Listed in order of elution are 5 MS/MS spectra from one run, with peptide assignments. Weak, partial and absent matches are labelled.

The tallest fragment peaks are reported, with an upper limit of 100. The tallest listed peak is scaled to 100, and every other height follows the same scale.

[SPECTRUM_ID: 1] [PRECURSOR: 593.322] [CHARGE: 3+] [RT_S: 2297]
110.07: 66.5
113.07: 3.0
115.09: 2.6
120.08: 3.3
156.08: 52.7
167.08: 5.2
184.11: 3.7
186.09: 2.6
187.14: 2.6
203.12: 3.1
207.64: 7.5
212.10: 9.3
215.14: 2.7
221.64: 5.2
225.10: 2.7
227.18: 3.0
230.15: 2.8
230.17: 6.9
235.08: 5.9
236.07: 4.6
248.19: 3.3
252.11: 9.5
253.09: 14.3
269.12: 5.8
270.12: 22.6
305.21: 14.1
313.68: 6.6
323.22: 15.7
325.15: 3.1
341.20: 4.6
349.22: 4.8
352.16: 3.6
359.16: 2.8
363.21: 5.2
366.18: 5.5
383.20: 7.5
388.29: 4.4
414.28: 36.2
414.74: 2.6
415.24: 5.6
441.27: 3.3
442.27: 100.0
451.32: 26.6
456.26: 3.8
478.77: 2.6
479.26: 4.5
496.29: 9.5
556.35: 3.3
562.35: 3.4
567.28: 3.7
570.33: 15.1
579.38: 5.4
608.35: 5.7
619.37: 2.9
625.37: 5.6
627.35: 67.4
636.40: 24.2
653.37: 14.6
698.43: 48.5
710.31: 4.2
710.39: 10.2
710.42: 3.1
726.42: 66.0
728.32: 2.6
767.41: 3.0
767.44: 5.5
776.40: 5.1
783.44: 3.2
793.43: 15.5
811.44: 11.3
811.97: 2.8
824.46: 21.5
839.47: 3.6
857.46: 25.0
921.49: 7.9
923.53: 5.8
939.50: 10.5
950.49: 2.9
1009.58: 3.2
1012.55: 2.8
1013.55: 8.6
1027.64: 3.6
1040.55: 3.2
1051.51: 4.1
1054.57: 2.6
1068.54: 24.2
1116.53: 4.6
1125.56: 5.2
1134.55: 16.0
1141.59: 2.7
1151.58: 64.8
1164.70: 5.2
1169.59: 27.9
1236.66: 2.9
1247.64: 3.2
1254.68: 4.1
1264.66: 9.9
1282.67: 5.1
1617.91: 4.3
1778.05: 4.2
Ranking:
1. [TMTpro]-HPNGTQETILLNH, confident, 99%
Monoisotopic mass: 1776.9443 Da
Matched intensity: 53%
Species: Rattus norvegicus
Neutral mass: 1776.944 Da
Peak annotations:
  110.07 Imm-H
  156.08 y(1)
  184.11 int. PN-CO
  187.14 int. TI-CO
  212.10 int. PN
  215.14 int. TI
  221.64 b(1)^2+
  227.18 int. IL
  252.11 y(2)-H2O
  253.09 y(2)-NH3
  269.12 int. PNG
  270.12 y(2)
  305.21 intact tag
  359.16 int. TQE
  366.18 y(3)-NH3
  383.20 y(3)
  414.28 a(1)
  442.27 b(1)
  479.26 y(4)-NH3
  496.29 y(4)
  625.37 a(3)
  653.37 b(3)
  710.39 b(4)
  710.42 y(6)
  783.44 a(5)
  793.43 b(5)-H2O
  811.44 b(5)
  839.47 y(7)
  921.49 b(6)-H2O
  939.50 b(6)
  950.49 y(8)-NH3
  1040.55 a(7)
  1051.51 b(7)-NH3
  1068.54 b(7)
  1141.59 a(8)
  1151.58 b(8)-H2O
  1169.59 b(8)
  1254.68 a(9)
  1264.66 b(9)-H2O
  1282.67 b(9)

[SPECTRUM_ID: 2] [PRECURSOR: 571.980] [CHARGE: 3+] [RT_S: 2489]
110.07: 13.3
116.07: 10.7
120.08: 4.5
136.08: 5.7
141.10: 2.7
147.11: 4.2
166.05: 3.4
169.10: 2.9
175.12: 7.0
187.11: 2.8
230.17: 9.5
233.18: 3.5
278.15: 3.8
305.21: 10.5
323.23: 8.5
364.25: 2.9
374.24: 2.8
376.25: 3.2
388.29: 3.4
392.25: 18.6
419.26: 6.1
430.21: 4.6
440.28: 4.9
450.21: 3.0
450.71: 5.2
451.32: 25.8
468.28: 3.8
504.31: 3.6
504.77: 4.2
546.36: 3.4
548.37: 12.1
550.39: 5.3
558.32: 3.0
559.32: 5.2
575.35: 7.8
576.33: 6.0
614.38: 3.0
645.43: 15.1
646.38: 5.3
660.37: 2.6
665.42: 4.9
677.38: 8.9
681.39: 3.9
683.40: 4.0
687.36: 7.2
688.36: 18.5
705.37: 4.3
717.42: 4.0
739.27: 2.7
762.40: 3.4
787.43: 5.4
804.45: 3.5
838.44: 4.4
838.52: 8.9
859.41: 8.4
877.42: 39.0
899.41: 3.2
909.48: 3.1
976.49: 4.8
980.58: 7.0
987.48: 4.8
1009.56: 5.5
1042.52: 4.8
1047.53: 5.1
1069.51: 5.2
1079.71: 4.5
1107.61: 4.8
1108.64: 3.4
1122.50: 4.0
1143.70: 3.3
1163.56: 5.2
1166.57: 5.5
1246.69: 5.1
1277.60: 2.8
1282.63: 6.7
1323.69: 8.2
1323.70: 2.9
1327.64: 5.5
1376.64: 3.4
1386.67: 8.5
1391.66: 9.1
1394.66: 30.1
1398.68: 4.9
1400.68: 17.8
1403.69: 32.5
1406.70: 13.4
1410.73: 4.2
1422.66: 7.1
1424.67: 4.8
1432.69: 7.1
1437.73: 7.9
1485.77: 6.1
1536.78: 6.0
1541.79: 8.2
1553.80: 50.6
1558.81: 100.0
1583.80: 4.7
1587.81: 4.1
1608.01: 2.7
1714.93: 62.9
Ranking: unassigned
Neutral mass: 1712.918 Da

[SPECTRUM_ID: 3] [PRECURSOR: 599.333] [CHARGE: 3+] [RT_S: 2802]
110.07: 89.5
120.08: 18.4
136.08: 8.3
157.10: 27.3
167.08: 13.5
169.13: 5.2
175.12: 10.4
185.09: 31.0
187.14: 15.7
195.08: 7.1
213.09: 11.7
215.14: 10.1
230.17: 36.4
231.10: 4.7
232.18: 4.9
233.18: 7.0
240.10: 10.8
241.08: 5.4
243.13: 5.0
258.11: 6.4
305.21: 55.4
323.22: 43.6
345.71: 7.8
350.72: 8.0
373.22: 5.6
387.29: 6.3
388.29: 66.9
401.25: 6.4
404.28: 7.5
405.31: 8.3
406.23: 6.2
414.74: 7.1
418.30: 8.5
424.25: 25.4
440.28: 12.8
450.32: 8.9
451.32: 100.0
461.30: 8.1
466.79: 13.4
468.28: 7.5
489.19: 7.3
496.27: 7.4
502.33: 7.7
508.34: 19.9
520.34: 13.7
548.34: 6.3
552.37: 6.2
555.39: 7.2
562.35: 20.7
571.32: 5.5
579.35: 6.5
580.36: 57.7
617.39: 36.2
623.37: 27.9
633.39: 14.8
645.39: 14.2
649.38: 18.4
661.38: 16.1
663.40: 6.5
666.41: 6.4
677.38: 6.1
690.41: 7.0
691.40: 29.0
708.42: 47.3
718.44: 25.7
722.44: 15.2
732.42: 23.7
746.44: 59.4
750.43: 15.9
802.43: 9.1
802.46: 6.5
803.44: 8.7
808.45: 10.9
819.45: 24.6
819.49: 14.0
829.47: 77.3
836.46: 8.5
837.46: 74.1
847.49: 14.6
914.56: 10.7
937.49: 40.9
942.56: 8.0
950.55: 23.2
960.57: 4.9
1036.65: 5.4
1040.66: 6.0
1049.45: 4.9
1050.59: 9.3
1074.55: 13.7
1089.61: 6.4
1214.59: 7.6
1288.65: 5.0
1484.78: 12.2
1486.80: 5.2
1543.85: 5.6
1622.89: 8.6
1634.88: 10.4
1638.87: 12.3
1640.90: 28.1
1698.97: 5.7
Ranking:
1. [TMTpro]-VQEFEHVN[Deamidated]GK[TMTpro], confident, 99%
Monoisotopic mass: 1794.9761 Da
Matched intensity: 25%
Neutral mass: 1794.977 Da
Peak annotations:
  110.07 Imm-H
  120.08 Imm-F
  305.21 intact tag
  404.28 b(1)
  451.32 y(1)
  508.34 y(2)
  623.37 y(3)
  633.39 a(3)
  661.38 b(3)
  722.44 y(4)
  808.45 b(4)
  937.49 b(5)
  1074.55 b(6)
  1288.65 b(8)

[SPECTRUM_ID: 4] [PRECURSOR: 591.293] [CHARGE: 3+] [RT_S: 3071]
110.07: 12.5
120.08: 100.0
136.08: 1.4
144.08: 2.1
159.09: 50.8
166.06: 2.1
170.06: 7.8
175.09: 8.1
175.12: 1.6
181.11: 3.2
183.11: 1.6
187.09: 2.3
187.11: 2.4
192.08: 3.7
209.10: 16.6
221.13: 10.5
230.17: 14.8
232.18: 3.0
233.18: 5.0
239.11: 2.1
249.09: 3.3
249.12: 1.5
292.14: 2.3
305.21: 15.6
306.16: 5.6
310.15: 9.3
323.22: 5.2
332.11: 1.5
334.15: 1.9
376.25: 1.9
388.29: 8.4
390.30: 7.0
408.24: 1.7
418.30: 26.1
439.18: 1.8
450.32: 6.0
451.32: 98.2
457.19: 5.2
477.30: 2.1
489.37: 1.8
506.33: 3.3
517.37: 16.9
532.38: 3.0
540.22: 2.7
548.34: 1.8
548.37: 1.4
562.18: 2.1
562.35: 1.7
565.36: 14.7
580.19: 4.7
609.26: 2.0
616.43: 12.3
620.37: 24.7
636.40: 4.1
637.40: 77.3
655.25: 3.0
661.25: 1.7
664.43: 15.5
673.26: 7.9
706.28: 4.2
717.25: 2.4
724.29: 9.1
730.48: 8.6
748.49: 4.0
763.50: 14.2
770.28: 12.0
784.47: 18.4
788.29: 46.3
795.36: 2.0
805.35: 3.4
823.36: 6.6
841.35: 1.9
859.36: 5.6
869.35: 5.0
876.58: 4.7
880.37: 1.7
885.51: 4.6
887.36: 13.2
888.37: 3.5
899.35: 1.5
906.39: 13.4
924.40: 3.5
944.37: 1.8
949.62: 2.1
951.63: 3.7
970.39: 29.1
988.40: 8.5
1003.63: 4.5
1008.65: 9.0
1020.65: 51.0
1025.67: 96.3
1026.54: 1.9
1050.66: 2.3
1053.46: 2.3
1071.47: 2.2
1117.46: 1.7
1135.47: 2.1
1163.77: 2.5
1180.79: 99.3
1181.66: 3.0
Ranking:
1. AHTM[Oxidation]TDDVTFWK[TMTpro], confident, 99%
Monoisotopic mass: 1770.8572 Da
Matched intensity: 54%
Species: Rattus norvegicus
Neutral mass: 1770.857 Da
Peak annotations:
  110.07 Imm-H
  120.08 Imm-F
  159.09 Imm-W
  181.11 a(2)
  209.10 b(2)
  221.13 int. TF-CO
  239.11 int. HT
  249.09 int. TM[Oxidation]
  249.12 int. TF
  292.14 b(3)-H2O
  305.21 intact tag
  306.16 int. FW-CO
  310.15 b(3)
  332.11 int. TDD
  334.15 int. FW
  439.18 b(4)-H2O
  451.32 y(1)
  457.19 b(4)
  540.22 b(5)-H2O
  609.26 b(6)-CH4SO
  620.37 y(2)-NH3
  637.40 y(2)
  655.25 b(6)-H2O
  673.26 b(6)
  724.29 b(7)-CH4SO
  770.28 b(7)-H2O
  784.47 y(3)
  788.29 b(7)
  823.36 b(8)-CH4SO
  859.36 a(8)
  869.35 b(8)-H2O
  885.51 y(4)
  887.36 b(8)
  924.40 b(9)-CH4SO
  970.39 b(9)-H2O
  988.40 b(9)
  1071.47 b(10)-CH4SO
  1117.46 b(10)-H2O
  1135.47 b(10)

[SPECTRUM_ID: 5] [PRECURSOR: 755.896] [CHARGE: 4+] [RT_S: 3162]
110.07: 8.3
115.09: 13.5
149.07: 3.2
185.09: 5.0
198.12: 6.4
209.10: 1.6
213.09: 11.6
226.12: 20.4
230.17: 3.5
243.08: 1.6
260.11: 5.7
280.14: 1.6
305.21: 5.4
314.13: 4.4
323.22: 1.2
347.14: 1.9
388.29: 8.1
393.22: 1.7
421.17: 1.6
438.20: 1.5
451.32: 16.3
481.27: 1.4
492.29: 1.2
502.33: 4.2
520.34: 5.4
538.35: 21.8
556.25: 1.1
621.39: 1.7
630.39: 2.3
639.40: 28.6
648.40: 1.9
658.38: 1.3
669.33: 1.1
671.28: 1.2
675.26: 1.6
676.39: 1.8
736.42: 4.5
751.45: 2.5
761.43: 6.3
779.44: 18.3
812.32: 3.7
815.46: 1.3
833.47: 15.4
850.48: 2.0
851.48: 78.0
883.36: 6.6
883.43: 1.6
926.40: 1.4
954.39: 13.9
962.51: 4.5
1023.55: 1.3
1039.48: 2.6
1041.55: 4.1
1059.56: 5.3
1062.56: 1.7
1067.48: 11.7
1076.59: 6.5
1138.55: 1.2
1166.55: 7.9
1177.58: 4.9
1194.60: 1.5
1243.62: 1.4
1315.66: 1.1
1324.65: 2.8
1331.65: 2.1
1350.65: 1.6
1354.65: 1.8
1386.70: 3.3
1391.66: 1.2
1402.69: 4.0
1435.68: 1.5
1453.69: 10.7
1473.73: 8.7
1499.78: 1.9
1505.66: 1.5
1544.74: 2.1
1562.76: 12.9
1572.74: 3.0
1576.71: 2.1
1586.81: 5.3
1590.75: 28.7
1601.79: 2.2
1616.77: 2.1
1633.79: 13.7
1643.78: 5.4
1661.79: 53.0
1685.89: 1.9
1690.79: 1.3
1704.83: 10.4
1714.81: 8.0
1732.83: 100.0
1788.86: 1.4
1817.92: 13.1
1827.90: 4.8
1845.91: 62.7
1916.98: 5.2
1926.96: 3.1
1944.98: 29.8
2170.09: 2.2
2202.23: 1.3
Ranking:
1. MQSK[TMTpro]PGEDFEHAALVPQPDTSK[TMTpro], confident, 99%
Monoisotopic mass: 3019.5570 Da
Matched intensity: 82%
Species: Rattus norvegicus
Neutral mass: 3019.555 Da
Peak annotations:
  110.07 Imm-H
  185.09 int. PD-CO
  198.12 int. PQ-CO
  209.10 int. HA
  213.09 int. PD
  226.12 int. PQ
  243.08 b(2)-NH3
  260.11 b(2)
  280.14 int. HAA
  305.21 intact tag
  314.13 int. PDT
  347.14 b(3)
  393.22 int. HAAL
  438.20 int. PQPD
  451.32 y(1)
  481.27 y(6)-H2O^2+
  520.34 y(2)-H2O
  538.35 y(2)
  621.39 y(3)-H2O
  630.39 int. QSK[TMTpro]-H2O
  639.40 y(3)
  648.40 int. QSK[TMTpro]
  675.26 int. PGEDFE
  736.42 y(4)-H2O
  751.45 a(4)
  761.43 b(4)-H2O
  779.44 b(4)
  833.47 y(5)-H2O
  851.48 y(5)
  962.51 y(6)-NH3
  1059.56 y(7)-NH3
  1062.56 b(7)
  1076.59 y(7)
  1177.58 b(8)
  1324.65 b(9)
  1435.68 b(10)-H2O
  1453.69 b(10)
  1562.76 a(11)
  1572.74 b(11)-H2O
  1590.75 b(11)
  1633.79 a(12)
  1643.78 b(12)-H2O
  1661.79 b(12)
  1704.83 a(13)
  1714.81 b(13)-H2O
  1732.83 b(13)
  1817.92 a(14)
  1827.90 b(14)-H2O
  1845.91 b(14)
  1916.98 a(15)
  1926.96 b(15)-H2O
  1944.98 b(15)
  2170.09 b(17)

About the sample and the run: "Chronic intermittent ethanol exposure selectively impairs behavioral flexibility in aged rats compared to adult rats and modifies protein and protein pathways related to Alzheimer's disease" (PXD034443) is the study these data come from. The biological material was derived from Rattus norvegicus. Recorded for this sample: material: hippocampus; time: young adult (8 weeks old at start); tmt mix: ethanol gavage and water gavage rats; fraction: 18. Peptides were produced with trypsin as the protease. The instrument in this experiment was Q Exactive HF.